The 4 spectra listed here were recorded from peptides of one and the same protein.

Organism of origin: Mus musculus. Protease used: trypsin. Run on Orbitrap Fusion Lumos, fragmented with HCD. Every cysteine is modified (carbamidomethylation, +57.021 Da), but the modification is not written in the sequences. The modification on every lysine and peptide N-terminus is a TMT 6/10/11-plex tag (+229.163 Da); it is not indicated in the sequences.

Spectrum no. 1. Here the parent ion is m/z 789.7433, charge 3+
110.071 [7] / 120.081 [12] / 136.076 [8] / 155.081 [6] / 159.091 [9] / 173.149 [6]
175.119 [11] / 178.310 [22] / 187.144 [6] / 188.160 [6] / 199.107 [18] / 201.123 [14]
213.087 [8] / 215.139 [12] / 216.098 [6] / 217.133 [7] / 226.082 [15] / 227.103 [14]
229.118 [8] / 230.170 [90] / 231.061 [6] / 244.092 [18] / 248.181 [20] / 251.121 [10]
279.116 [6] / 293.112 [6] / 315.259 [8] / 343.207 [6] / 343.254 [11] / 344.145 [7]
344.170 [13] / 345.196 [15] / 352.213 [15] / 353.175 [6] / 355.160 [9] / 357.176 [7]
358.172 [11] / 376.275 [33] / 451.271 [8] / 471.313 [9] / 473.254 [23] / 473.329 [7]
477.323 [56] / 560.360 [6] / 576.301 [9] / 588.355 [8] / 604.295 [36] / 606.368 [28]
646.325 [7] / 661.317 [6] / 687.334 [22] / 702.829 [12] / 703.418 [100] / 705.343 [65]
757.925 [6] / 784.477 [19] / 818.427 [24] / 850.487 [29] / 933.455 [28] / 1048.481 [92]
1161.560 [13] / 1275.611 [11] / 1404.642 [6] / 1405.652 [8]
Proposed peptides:
#1 DQMTIDDLNEIFPETK [0.99]
Peaks accounted for:
376.275 y1 +K
477.323 y2 +T
606.368 y3 +E
703.418 y4 +P
352.213 y4^2+
850.487 y5 +F
345.196 b1 +D
473.254 b2 +Q
604.295 b3 +M
705.343 b4 +T
818.427 b5 +I
933.455 b6 +D
1048.481 b7 +D
1161.560 b8 +L
1275.611 b9 +N
1404.642 b10 +E
588.355 y3-H2O
343.207 y4-H2O^2+
687.334 b4-H2O
576.301 a3
187.144 int. TI-CO
199.107 int. PE-CO
201.123 int. ID-CO
215.139 int. TI
216.098 int. NE-CO
226.082 int. NE-H2O
227.103 int. PE
229.118 int. ID
231.061 int. DD
244.092 int. NE
344.145 int. IDD
357.176 int. LNE
120.081 Imm-F
230.170 intact tag
1405.652 b10 M+1

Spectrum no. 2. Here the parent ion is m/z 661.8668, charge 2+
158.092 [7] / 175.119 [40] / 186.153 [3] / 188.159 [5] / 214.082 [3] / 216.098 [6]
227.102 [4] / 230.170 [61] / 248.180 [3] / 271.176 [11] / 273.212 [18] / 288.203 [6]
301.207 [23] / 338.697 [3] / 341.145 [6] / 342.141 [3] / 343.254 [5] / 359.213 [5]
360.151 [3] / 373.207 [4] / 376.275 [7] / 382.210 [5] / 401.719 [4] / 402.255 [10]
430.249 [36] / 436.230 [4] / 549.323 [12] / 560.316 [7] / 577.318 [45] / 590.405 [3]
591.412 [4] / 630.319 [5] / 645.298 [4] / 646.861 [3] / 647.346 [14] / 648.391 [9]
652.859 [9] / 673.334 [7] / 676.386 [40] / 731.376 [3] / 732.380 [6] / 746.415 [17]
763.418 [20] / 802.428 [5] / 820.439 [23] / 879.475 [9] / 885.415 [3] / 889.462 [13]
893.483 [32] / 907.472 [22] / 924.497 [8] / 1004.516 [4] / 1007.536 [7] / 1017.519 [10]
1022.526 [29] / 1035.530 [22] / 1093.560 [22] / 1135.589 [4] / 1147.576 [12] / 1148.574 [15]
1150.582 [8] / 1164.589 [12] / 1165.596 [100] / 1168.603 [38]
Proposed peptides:
#1 AEFVSGSQLR [0.99]
Peaks accounted for:
175.119 y1 +R
288.203 y2 +L
560.316 y5 +GSQ
647.346 y6 +S
746.415 y7 +V
893.483 y8 +F
1022.526 y9 +E
301.207 b1 +A
430.249 b2 +E
577.318 b3 +F
676.386 b4 +V
763.418 b5 +S
820.439 b6 +G
907.472 b7 +S
1035.530 b8 +Q
158.092 y1-NH3
271.176 y2-NH3
630.319 y6-NH3
1004.516 y9-H2O
802.428 b6-H2O
889.462 b7-H2O
1017.519 b8-H2O
273.212 a1
402.255 a2
549.323 a3
648.391 a4
879.475 a7
1007.536 a8
652.859 p-H2O^2+
216.098 int. SQ
360.151 int. SGSQ
230.170 intact tag

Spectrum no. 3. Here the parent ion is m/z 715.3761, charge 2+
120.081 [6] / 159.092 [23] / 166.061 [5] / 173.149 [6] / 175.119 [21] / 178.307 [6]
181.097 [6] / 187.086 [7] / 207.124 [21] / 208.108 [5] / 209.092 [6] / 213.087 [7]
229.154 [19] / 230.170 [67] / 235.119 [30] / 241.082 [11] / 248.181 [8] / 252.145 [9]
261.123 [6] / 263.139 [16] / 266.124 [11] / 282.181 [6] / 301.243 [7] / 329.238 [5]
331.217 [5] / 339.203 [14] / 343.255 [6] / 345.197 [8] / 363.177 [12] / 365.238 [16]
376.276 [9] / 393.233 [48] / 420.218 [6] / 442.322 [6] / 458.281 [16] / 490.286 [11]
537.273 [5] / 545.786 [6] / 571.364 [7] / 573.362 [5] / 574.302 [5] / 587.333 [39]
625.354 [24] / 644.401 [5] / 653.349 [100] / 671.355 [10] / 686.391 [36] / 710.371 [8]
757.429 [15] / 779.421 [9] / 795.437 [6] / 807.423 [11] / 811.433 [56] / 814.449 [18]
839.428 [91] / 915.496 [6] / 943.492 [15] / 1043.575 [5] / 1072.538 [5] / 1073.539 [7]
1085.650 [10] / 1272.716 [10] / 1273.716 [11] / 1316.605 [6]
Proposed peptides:
#1 YPYWPHQPI [0.98]
Peaks accounted for:
229.154 y2 +PI
393.233 b1 +Y
490.286 b2 +P
653.349 b3 +Y
839.428 b4 +W
1073.539 b6 +PH
537.273 b6^2+
339.203 y3-H2O
574.302 y5-NH3
365.238 a1
625.354 a3
811.433 a4
363.177 int. PHQ
159.092 Imm-W
230.170 intact tag

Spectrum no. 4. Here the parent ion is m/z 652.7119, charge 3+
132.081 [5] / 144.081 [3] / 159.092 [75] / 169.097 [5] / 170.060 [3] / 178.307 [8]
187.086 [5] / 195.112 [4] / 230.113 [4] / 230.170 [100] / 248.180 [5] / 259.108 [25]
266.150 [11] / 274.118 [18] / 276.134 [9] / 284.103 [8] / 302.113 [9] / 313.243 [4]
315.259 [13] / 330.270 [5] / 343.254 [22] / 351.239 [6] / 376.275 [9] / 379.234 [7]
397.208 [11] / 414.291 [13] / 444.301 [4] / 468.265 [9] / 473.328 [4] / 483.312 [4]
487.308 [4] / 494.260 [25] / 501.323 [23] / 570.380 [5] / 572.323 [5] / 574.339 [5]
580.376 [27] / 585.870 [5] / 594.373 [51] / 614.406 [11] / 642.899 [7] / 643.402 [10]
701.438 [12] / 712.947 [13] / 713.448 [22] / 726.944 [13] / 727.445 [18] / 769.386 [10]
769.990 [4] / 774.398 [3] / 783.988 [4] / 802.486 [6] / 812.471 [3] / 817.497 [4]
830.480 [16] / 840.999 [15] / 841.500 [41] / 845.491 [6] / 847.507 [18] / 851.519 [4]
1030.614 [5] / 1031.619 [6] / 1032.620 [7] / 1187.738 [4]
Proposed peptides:
#1 LASLSEKPPAIDWA [0.99]
Peaks accounted for:
276.134 y2 +WA
769.386 y7
343.254 b1 +L
414.291 b2 +A
501.323 b3 +S
614.406 b4 +L
701.438 b5 +S
830.480 b6 +E
1187.738 b7 +K
594.373 b7^2+
642.899 b8^2+ +P
726.944 b10^2+ +PA
840.999 b12^2+ +ID
483.312 b3-H2O
812.471 b6-H2O
315.259 a1
473.328 a3
802.486 a6
266.150 int. PPA
379.234 int. PPAI
397.208 int. PAID
494.260 int. PPAID
574.339 int. SEK
159.092 Imm-W
230.170 intact tag
643.402 b8^2+ M+1
727.445 b10^2+ M+1

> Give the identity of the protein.
ATP synthase peripheral stalk subunit d, mitochondrial (Atp5pd, Q9DCX2).

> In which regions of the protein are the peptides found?
LASLSEKPPAIDWA (42-55), AEFVSGSQLR (102-111), DQMTIDDLNEIFPETK (129-144), YPYWPHQPI (150-158).

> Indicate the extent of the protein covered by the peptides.
Sequence coverage: 49/161 residues, 30%.